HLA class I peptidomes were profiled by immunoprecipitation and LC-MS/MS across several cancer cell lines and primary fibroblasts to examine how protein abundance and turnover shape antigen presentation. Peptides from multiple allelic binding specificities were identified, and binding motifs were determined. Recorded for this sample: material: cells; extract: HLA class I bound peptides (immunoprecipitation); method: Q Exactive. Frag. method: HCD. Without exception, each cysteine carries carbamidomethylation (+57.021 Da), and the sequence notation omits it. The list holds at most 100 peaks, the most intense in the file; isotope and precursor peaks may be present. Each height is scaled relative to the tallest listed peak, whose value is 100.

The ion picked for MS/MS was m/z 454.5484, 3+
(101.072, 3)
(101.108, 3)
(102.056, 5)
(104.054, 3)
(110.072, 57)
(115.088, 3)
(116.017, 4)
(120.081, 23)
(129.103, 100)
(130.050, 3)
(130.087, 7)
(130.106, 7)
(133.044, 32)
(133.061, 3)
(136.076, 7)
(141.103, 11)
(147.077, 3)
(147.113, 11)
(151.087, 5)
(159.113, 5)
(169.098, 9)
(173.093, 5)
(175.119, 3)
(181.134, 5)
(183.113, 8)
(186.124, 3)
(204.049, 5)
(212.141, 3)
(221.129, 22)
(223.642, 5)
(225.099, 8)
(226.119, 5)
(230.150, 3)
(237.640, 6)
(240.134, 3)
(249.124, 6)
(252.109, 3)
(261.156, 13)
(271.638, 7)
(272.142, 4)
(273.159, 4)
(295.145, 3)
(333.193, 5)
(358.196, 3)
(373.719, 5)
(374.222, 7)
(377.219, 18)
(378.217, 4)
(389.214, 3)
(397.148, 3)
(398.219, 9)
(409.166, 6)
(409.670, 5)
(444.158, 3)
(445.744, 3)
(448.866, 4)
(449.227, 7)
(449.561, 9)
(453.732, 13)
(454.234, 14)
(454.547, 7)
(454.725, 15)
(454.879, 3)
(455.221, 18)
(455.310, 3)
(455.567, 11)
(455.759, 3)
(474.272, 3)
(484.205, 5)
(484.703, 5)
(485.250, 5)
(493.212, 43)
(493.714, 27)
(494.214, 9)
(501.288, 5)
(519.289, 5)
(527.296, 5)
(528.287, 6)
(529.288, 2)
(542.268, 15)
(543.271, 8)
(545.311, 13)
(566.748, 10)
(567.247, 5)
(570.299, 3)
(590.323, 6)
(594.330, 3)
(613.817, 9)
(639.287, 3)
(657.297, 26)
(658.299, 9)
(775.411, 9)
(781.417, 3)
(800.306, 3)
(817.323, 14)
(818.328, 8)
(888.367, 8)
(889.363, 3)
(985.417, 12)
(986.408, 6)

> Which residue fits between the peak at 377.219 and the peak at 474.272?
Gap: 97.053 | Match: proline (P) | Residue mass: 97.053

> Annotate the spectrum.
ion	m/z
y1	147.11
y2	261.16
y3	398.22
y4	485.25
y5	542.27
y5(2+)	271.64
y6	657.30
y7	817.32
y7(2+)	409.17
y8	888.37
y9	985.42
y9(2+)	493.21
y10(2+)	566.75
b2	230.15
b3	377.22
b4	474.27
b4(2+)	237.64
b5	545.31
b5(2+)	273.16
y1-H2O	129.10
y1-NH3	130.09
y6-H2O	639.29
y7-NH3	800.31
y9-H2O(2+)	484.21
y9-NH3(2+)	484.70
b2-H2O	212.14
b5-H2O	527.30
b5-NH3	528.29
a1	101.11
parent-NH3(3+)	448.87
parent(3+)	454.55
int(PA-CO)	141.10
int(PA)	169.10
int(TF-CO)	221.13
int(SH)	225.10
int(TF)	249.12
int(HN)	252.11
int(DGSH)	397.15
int(PACD)	444.16
imm. H	110.07
imm. F	120.08
imm. C(cam)	133.04
y1-H2O+i	130.11
y5(2+)+i	272.14
y7(2+)+i	409.67
parent(3+)+i	454.88
y9(2+)+i	493.71
y9(2+)+2i	494.21
b5-NH3+i	529.29
y5+i	543.27
y10(2+)+i	567.25
y6+i	658.30
y7+i	818.33
y8+i	889.36

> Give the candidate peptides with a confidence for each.
KTFPACDGSHNK
Estimated confidence: very strong
Alternatives: none found